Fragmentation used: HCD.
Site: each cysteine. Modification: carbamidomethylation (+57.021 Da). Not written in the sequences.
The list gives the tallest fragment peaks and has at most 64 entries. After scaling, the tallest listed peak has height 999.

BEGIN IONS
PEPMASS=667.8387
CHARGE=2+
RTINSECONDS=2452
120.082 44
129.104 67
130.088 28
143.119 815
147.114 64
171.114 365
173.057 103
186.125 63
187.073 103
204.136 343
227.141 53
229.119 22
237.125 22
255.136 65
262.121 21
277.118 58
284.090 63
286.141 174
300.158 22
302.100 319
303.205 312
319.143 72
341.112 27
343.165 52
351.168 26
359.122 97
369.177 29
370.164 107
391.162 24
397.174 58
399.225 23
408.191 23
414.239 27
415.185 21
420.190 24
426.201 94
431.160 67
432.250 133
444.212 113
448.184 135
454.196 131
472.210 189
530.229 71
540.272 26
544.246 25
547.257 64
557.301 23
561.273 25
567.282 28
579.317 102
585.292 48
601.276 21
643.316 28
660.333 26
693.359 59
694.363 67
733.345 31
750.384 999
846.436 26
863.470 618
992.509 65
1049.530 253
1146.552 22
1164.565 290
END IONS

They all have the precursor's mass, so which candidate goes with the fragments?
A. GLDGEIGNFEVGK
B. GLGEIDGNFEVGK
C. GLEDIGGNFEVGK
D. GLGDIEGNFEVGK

Candidate A, GLDGEIGNFEVGK.

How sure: 99%
Fragment matches:
- immonium F, 120.082
- y1-H2O, 129.104
- y1-NH3, 130.088
- a2, 143.119
- y1, 147.114
- b2, 171.114
- internal DG, 173.057
- y2-H2O, 186.125
- internal GE, 187.073
- y2, 204.136
- internal LD, 229.119
- internal NF, 262.121
- internal FE, 277.118
- internal DGE-H2O, 284.090
- b3, 286.141
- internal GEI, 300.158
- internal DGE, 302.100
- y3, 303.205
- internal GNF, 319.143
- b4, 343.165
- internal NFE, 391.162
- y4-H2O, 414.239
- internal LDGE, 415.185
- y4, 432.250
- a5, 444.212
- internal GNFE, 448.184
- b5-H2O, 454.196
- b5, 472.210
- a6, 557.301
- b6-H2O, 567.282
- y5, 579.317
- b6, 585.292
- y6, 693.359
- y7, 750.384
- y8-NH3, 846.436
- y8, 863.470
- y9, 992.509
- y10, 1049.530
- y11-H2O, 1146.552
- y11, 1164.565